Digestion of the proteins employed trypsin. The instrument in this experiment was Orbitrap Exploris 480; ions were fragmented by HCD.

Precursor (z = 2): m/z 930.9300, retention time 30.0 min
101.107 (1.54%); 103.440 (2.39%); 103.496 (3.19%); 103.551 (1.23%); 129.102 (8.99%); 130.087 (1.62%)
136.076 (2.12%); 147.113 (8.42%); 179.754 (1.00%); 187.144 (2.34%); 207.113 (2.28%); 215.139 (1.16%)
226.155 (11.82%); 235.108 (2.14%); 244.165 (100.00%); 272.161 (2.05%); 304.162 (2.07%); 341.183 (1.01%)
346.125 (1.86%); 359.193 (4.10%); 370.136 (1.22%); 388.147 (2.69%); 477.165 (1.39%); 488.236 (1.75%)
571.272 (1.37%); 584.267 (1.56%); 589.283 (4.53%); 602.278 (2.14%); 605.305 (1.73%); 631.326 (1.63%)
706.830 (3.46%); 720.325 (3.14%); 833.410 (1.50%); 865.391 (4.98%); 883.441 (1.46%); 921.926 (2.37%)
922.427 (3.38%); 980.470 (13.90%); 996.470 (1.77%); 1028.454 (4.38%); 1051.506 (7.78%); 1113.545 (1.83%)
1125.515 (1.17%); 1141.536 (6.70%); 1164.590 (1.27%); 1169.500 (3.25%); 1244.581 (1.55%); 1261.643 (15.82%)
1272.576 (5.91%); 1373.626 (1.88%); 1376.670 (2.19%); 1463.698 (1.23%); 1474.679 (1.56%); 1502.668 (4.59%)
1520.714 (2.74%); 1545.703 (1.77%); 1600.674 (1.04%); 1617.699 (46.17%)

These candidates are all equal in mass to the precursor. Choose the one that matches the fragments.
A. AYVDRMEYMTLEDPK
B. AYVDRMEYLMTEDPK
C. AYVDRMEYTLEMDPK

B
Matching b and y ions: 15 for A, 20 for B and 13 for C.

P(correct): 99%
Peaks accounted for:
y1: 147.113
y2: 244.165
y3: 359.193
y4: 488.236
y5: 589.283
y6: 720.325
y7: 833.410
y8: 996.470
y9: 1125.515
y11^2: 706.830
b2: 235.108
b5: 605.305
b7: 865.391
b8: 1028.454
b9: 1141.536
b9^2: 571.272
b10: 1272.576
b11: 1373.626
b12: 1502.668
b13: 1617.699
y1-H2O: 129.102
y1-NH3: 130.087
y2-H2O: 226.155
y3-H2O: 341.183
b13-NH3: 1600.674
a2: 207.113
a9: 1113.545
a10: 1244.581
a12: 1474.679
prec-H2O^2: 921.926
internal-TED: 346.125
internal-MTED: 477.165
immonium K: 101.107
immonium Y: 136.076
prec-H2O^2 iso1: 922.427